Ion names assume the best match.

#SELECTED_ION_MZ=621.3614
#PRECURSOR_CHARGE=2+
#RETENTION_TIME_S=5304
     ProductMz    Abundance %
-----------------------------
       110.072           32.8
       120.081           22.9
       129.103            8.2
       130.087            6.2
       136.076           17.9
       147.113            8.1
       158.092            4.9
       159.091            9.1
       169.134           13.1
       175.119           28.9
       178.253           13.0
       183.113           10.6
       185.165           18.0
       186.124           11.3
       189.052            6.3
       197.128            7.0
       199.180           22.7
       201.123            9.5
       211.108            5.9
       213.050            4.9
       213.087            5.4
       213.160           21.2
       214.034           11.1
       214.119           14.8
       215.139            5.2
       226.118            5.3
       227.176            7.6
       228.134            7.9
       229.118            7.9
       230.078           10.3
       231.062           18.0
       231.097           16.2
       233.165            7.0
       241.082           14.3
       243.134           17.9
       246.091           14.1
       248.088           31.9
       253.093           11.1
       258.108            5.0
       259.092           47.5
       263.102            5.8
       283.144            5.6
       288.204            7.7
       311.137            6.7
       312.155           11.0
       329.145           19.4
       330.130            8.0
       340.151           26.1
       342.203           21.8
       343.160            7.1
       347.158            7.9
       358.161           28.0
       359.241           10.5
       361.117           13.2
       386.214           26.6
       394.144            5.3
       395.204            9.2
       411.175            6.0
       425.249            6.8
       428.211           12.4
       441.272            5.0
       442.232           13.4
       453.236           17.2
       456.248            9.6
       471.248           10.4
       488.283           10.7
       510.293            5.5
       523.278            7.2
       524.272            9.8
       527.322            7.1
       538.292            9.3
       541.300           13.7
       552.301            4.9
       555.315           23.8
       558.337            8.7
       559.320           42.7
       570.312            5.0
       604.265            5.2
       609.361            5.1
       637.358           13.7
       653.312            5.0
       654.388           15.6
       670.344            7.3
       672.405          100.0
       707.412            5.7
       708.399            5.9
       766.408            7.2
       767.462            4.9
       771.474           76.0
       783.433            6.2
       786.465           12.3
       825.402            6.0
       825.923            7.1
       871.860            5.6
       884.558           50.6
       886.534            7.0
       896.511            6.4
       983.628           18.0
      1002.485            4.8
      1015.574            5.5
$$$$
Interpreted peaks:
- y1 +R, 175.119
- y2 +L, 288.204
- y3 +A, 359.241
- y4 +E, 488.283
- y5 +A, 559.320
- y6 +I, 672.405
- y7 +V, 771.474
- y8 +L, 884.558
- y9 +V, 983.628
- b2 +EE, 259.092
- b3 +V, 358.161
- b4 +L, 471.248
- b5 +V, 570.312
- y1-NH3, 158.092
- y6-H2O, 654.388
- b2-H2O, 241.082
- b3-H2O, 340.151
- b4-H2O, 453.236
- b5-H2O, 552.301
- a2, 231.097
- int. VL-CO, 185.165
- int. EV-CO, 201.123
- int. EV-H2O, 211.108
- int. VL, 213.160
- int. EV, 229.118
- int. EVLV, 441.272
Sequence: EEVLVIAEALR, confident, 99%
Elemental formula: C55H96N14O18
Error: +4.5 ppm
Explained intensity: 44%
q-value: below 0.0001
From protein: Peptidase M41 (Moth_0323, Q2RLN2)
Protein positions: 215-225
Protein's organism: Moorella thermoacetica
Probable second peptide in the scan: LIDNVVLEVND [z=2] - b2 227.176, y2 248.088, b3 342.203, y3 347.158, b4 456.248, b5 555.315, b7 767.462, b8 896.511

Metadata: Biological source: Moorella thermoacetica ATCC 39073. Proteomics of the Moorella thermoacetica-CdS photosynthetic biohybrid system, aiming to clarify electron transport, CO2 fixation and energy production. Digestion enzyme: trypsin. Recorded with HCD fragmentation (instrument: Orbitrap Fusion Lumos).